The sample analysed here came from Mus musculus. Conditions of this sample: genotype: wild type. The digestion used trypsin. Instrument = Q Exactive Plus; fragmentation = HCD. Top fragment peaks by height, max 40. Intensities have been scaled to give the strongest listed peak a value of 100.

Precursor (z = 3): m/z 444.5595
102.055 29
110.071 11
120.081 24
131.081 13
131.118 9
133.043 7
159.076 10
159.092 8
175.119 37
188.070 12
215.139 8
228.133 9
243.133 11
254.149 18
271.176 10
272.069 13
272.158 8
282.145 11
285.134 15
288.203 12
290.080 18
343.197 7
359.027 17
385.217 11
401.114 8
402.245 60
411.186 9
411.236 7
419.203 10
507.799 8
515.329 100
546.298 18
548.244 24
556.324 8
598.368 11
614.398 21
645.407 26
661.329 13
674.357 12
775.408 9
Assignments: y1 = 175.119; y2 = 288.203; y3 = 402.245; y4 = 515.329; y5 = 614.398; y2-NH3 = 271.176; y3-NH3 = 385.217; b3-H2O = 282.145; b4-H2O = 411.186; a1 = 102.055; a2 = 159.076; a3 = 272.158; int. IE-CO = 215.139; int. IN = 228.133; int. IE = 243.133; int. EC[Carbamidomethyl]-H2O = 272.069; int. EC[Carbamidomethyl] = 290.080; C(cam) immonium = 133.043
Hits:
1. EGIEC[Carbamidomethyl]EVINLR - high
PTMs: carbamidomethylation on C5
Formula: C55H94N16O20S
Error: +1.2 ppm
Matched intensity: 57%
Bond coverage: 5 of 10
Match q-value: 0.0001
Protein match: Pyruvate dehydrogenase E1 component subunit beta, mitochondrial (Pdhb, Q9D051)
Order taken from the database: E1-E6
Probable co-eluting peptide: SALALVTGAGSGIGR, 3+, precursor 443.92. Ions: b4 = 343.197; y6 = 546.298; y8 = 674.357; y9 = 775.408